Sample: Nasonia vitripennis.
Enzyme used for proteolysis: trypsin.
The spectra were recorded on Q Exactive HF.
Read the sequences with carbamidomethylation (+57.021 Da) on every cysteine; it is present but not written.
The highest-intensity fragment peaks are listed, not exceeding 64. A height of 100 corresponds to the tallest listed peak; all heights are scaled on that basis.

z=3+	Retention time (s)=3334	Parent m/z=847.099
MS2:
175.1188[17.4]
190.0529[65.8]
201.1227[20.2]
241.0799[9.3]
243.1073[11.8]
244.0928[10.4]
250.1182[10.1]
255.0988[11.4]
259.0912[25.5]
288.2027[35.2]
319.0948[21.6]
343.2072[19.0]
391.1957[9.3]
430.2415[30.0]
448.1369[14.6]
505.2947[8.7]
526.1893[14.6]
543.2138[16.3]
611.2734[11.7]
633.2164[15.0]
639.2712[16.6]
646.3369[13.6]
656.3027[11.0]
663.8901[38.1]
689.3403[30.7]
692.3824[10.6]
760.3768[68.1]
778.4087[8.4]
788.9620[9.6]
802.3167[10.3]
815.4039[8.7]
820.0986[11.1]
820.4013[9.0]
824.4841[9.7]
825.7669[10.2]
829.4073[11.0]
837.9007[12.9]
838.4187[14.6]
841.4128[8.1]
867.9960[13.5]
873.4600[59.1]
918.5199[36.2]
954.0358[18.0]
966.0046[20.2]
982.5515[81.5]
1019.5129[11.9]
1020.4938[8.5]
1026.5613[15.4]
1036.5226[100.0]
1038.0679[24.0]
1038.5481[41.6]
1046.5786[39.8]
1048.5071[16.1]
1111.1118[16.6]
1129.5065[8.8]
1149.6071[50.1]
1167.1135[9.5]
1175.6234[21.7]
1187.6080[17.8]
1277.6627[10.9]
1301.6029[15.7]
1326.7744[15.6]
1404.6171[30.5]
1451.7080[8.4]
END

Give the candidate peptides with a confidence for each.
{"(+42.01)-M(+15.99)EEQGATSAHIPLRENLVSTAVK": "99%"}

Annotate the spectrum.
190.0529	b1
201.1227	y4-17(2+)
255.0988	b2-64
319.0948	b2
448.1369	b3
505.2947	y5
633.2164	b5
663.8901	y12(2+)
788.9620	y14(2+)
824.4841	y15(2+)
825.7669	precursor-64(3+)
841.4128	precursor-17(3+)
867.9960	y16(2+)
918.5199	y17(2+)
954.0358	y18(2+)
982.5515	y19(2+)
1038.0679	y20-17(2+)
1046.5786	y20(2+)
1111.1118	y21(2+)
1167.1135	y22-17(2+)
1175.6234	y22(2+)
1326.7744	y12
Probable second peptide in the scan: ANDNQLYIACVSPAR (2+, m/z 846.41): y1 175.1188, y3 343.2072, y4 430.2415, b5 543.2138, b6 656.3027, y6 689.3403, y7 760.3768, y8 873.4600, y9 1036.5226, y10 1149.6071, y11 1277.6627